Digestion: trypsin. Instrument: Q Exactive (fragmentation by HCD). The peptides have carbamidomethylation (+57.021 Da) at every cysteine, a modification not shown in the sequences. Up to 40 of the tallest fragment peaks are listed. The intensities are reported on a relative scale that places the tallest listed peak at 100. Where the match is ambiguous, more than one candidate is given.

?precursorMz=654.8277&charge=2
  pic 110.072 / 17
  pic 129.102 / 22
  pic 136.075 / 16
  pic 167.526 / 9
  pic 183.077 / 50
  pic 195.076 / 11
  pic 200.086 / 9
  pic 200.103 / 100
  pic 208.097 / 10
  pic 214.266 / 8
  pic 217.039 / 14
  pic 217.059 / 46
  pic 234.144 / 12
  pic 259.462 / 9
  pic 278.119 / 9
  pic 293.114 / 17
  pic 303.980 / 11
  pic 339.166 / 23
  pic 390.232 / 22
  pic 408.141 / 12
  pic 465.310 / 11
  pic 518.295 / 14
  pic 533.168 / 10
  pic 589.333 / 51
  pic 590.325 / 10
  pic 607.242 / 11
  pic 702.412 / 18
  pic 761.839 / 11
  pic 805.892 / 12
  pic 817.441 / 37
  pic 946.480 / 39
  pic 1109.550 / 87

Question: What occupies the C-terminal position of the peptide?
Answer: K = lysine.

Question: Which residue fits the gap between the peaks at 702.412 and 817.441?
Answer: Here the gap is 115.029, a match for aspartate (D) with its residue mass of 115.027.

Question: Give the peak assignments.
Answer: 136.075 (immonium Y), 183.077 (b(2)-NH3), 200.103 (b(2)), 234.144 (y(2)), 518.295 (y(4)), 589.333 (y(5)), 607.242 (b(5)), 702.412 (y(6)), 817.441 (y(7)), 946.480 (y(8)), 1109.550 (y(9))

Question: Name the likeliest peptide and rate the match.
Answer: AQYEDIAQRSK [very likely, 90%]

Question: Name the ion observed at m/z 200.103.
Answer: The peak at m/z 200.103 is b(2): the first 2 residues (AQ), charge 1+.

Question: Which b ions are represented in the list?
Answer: b2 and b5.

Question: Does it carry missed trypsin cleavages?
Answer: The chain stayed uncut after R9, which makes 1.